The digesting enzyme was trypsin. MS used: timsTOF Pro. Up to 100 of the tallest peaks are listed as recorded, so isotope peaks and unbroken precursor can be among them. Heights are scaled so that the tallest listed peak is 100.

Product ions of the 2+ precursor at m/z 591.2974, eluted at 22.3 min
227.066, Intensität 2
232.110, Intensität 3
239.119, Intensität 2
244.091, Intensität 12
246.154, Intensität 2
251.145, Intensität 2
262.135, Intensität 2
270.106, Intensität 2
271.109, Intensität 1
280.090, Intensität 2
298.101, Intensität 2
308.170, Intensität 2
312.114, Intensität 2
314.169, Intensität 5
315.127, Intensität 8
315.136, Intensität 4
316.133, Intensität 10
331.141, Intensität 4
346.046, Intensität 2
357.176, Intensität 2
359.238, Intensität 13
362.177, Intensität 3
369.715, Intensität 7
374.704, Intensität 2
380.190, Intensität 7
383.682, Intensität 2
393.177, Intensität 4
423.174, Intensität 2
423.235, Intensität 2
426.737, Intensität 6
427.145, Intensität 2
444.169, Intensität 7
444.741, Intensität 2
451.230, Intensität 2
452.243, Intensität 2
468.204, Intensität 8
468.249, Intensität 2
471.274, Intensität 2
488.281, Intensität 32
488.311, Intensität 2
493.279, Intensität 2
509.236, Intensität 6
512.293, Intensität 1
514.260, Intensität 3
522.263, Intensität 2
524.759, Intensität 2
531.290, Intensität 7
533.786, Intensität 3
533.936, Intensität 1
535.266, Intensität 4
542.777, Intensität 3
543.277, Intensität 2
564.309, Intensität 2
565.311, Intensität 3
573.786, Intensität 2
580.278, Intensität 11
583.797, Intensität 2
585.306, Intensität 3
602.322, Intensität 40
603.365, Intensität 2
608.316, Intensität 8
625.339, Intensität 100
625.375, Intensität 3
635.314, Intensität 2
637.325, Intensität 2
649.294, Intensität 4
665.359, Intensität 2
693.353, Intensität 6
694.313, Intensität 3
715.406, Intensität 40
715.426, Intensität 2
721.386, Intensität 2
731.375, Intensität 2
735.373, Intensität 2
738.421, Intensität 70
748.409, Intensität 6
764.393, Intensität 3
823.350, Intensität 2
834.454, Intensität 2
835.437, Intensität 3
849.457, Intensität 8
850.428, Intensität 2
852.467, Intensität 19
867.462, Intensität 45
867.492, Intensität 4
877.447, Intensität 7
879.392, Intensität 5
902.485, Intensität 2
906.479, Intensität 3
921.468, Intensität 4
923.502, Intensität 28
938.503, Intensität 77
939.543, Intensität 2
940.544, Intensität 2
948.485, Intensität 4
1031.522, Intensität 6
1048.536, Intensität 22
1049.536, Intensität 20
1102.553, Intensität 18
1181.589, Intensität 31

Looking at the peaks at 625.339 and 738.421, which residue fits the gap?
The match is leucine or isoleucine (L/I): gap 113.082, residue mass 113.084.

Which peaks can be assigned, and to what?
227.07 b2-NH3+, 244.09 b2+, 246.15 y2+, 298.10 b3-NH3+, 314.17 int AEL, 315.13 b3+, 359.24 y3+, 362.18 int ELH-H2O, 369.72 y6++, 380.19 int ELH, 427.15 b4-NH3+, 444.17 b4+, 451.23 int AELH, 488.28 y4+, 533.79 y9++, 608.32 y5-NH3+, 625.34 y5+, 694.31 b6+, 721.39 y6-NH3+, 738.42 y6+, 823.35 b7+, 849.46 y7-H2O+, 850.43 y7-NH3+, 867.46 y7+, 921.47 y8-NH3+, 938.50 y8+, 1048.54 y9-H2O+, 1049.54 y9-H2O+ 13C, 1181.59 prec+

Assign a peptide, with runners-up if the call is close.
DQAELHELAR
Match probability: 99%
Likely also present: C(cam)VAHLAENIR/2 at m/z 591.80, with 331.14 b3+, 602.32 y5+, 715.41 y6+, 852.47 y7+, 923.50 y8+